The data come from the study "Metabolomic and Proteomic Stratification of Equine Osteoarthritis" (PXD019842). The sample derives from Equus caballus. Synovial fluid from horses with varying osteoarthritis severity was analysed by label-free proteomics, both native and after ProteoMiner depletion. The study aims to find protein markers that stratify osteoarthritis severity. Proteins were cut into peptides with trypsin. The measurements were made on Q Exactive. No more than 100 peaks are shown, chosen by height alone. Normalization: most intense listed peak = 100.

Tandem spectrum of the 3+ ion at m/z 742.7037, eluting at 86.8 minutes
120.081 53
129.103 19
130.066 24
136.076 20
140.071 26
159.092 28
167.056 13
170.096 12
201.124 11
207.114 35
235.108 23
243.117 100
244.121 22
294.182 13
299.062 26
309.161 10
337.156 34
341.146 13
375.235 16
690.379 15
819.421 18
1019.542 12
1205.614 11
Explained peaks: y3 at 375.24; y6 at 690.38; y7 at 819.42; y9 at 1019.54; y10 at 1205.61; b2 at 235.11; a2 at 207.11; PEN internal at 341.15; Imm-F at 120.08; Imm-W at 159.09
Top candidate: SFFPENWLWTVETVDLSR (90%)
Mods: none
Elemental formula: C105H148N24O30
Theoretical neutral mass: 2225.0793 Da
Backbone bonds with an ion: 6 of 17
Residues the ladder does not order: S1-F2, F3-L8, T10-V11, T13-D15, L16-R18